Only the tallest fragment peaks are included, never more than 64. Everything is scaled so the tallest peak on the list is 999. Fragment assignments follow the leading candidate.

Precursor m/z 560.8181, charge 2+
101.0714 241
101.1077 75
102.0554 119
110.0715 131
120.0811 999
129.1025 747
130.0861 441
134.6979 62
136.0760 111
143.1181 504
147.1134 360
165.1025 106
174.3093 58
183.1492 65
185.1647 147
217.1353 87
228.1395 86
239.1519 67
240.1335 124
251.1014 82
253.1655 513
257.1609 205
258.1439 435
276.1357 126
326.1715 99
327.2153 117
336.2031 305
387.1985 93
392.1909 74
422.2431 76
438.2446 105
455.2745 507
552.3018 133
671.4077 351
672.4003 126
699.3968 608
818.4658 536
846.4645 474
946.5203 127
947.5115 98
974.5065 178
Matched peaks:
- imm. Q, 101.0714
- imm. K, 101.1077
- imm. F, 120.0811
- y1-H2O, 129.1025
- y1-NH3, 130.0861
- a1, 143.1181
- y1, 147.1134
- y2-H2O, 257.1609
- y2-NH3, 258.1439
- int(FQ), 276.1357
- b2, 327.2153
- y3, 422.2431
- b3-NH3, 438.2446
- b3, 455.2745
- p-NH3++, 552.3018
- b5, 699.3968
- a6, 818.4658
- b6, 846.4645
What it could be: {"[Carbamidomethyl]-LRQPFFQK": 0.65}

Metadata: Organisms in this study: Escherichia coli and Homo sapiens. The proteins had been digested by trypsin. Which fragmentation method? HCD.